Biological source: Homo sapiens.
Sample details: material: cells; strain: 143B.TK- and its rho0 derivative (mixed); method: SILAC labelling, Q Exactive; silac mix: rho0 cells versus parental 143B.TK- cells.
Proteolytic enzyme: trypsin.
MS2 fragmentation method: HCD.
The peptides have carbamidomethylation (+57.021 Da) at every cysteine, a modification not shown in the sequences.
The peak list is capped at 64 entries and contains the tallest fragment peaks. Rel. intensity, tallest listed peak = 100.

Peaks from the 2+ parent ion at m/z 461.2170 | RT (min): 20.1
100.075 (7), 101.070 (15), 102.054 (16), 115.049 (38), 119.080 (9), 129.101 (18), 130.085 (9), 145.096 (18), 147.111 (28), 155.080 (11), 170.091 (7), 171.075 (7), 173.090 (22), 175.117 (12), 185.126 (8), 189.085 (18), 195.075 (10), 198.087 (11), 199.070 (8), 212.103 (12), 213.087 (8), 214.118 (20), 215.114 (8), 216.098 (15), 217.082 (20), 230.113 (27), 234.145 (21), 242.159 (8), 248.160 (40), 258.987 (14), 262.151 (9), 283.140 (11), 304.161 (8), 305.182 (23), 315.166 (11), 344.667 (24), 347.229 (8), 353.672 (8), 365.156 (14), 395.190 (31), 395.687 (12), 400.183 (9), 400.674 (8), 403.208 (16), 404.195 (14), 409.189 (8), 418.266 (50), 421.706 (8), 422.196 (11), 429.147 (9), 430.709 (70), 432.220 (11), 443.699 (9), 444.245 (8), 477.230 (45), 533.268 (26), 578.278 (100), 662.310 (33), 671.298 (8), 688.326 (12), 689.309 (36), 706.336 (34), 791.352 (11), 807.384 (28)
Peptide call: [+43.0058]-ATQTGDASK (99%)
Mods: carbamylation on the N-terminus
Formula: C35H60N12O17
Mass error: -0.5 ppm
Share of listed intensity explained: 46%
Protein: Filamin-B (FLNB, O75369)
Location: 1608-1616
Protein's organism: Homo sapiens
Measured neutral mass: 920.419 Da
Assignments: y1 = 147.111, y2 = 234.145, y3 = 305.182, y5 = 477.230, y6 = 578.278, y7 = 706.336, y7^2+ = 353.672, y8 = 807.384, y8^2+ = 404.195, b1 = 115.049, b2 = 216.098, y1-H2O = 129.101, y1-NH3 = 130.085, y5-H2O^2+ = 230.113, y7-H2O = 688.326, y7-NH3 = 689.309, y7-H2O^2+ = 344.667, y8-H2O^2+ = 395.190, y8-NH3^2+ = 395.687, b2-H2O = 198.087, imm(Q) = 101.070